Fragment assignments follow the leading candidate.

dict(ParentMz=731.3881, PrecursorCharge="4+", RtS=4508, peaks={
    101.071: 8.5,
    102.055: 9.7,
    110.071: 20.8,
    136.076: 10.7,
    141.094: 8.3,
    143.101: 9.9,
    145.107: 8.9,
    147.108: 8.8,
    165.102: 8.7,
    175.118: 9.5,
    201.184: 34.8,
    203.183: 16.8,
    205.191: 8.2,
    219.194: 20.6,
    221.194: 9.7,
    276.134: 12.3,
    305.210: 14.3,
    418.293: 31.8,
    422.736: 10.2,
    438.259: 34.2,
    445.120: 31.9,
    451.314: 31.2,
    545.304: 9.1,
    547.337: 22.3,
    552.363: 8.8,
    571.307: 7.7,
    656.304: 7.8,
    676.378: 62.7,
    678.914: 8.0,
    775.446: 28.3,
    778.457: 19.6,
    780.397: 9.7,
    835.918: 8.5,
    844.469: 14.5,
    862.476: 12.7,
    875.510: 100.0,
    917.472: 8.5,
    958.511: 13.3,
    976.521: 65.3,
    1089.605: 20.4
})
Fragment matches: 101.071: Q immonium, 102.055: E immonium, 110.071: H immonium, 276.134: FQ internal, 305.210: intact tag, 418.293: b1+, 438.259: y5++, 451.314: y1+, 547.337: b2+, 552.363: y2+, 676.378: b3+, 775.446: b4+, 778.457: y4+, 844.469: b5-H2O+, 862.476: b5+, 875.510: y5+, 958.511: b6-H2O+, 976.521: b6+, 1089.605: b7+
ID: [iTRAQ8plex]-LEEVSNIFQSSGVESHPPETK[iTRAQ8plex] (99%)
Elemental formula: C114[13C]14H204N32[15N]2O43 | Monoisotopic mass: 2921.5232 Da | Bonds covered: 11 of 20 | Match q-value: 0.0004 | Protein: StAR-related lipid transfer domain containing 7 (Stard7, D3ZXY9) | Location: 130-150

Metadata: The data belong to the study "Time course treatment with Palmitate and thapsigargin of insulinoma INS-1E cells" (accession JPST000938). Source species: Rattus rattus. The sample: material: INS-1E insulinoma cells; strain: INS-1E. Protease used: trypsin. Instrument and fragmentation method: LTQ Orbitrap Velos, HCD.